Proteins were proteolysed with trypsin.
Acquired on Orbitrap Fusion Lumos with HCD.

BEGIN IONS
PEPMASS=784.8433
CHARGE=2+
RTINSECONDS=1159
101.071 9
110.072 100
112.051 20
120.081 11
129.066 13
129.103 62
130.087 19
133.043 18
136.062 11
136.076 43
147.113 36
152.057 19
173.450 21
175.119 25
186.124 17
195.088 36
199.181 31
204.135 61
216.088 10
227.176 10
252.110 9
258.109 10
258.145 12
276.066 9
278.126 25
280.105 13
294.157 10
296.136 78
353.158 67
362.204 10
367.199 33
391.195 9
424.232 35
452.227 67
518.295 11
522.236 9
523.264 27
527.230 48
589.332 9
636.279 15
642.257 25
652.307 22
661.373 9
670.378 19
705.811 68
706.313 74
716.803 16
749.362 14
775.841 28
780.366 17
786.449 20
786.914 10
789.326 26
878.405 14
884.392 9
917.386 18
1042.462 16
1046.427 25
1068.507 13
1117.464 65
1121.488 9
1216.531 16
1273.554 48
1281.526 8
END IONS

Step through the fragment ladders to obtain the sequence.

The 2+ precursor ion, m/z 784.8433, has neutral mass 1567.672 Da.

y ladder from the C-terminus, baseline water + proton = 19.018:
y1 147.113: +128.095 = K
y2 204.135: +57.022 = G
y3 367.199: +163.064 = Y
y4 527.230: +160.031 = C(+57.02)
y5 642.257: +115.027 = D
y6 789.326: +147.069 = F
y7 917.386: +128.060 = Q
y8 1046.427: +129.041 = E
y9 1117.464: +71.037 = A
y10 1216.531: +99.067 = V
y11 1273.554: +57.023 = G
Gap between the last y ion and the whole peptide (MH+): 295.13 = unidentified residues

We read the b series from the N-terminus, starting from a proton (1.007):
b(n) 296.136: +295.129 = unidentified residues
b(n) 353.158: +57.022 = G
b(n) 452.227: +99.069 = V
b(n) 523.264: +71.037 = A
b(n) 652.307: +129.043 = E
b(n) 780.366: +128.059 = Q
b(n) 1042.462: +262.096 = a gap that could be D + F, or M + M

So far the sequence reads [295.129 Da]GVAEQFDC(+57.02)YGK, with masses in place of the unread parts.

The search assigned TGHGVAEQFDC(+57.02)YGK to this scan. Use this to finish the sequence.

TGH weighs 295.128, for the gap of 295.129.
Calculated mass 1567.673 Da; observed 1567.672 Da.

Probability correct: 99%
What each peak is:
immonium Q	101.071
immonium H	110.072
immonium F	120.081
y1-18	129.103
y1-17	130.087
immonium C(cam)	133.043
immonium Y	136.076
y1	147.113
y2-18	186.124
int GH	195.088
y2	204.135
int GHG	252.110
int EQ	258.109
int DC(+57.02)	276.066
b3-18	278.126
int HGV	294.157
b3	296.136
b4	353.158
y3	367.199
a5	424.232
b5	452.227
b6	523.264
y4	527.230
y5	642.257
b7	652.307
y12^2+	705.811
y12^2+ iso1	706.313
p-18^2+	775.841
b8	780.366
y6	789.326
y7	917.386
b10	1042.462
y8	1046.427
y9	1117.464
y10	1216.531
y11	1273.554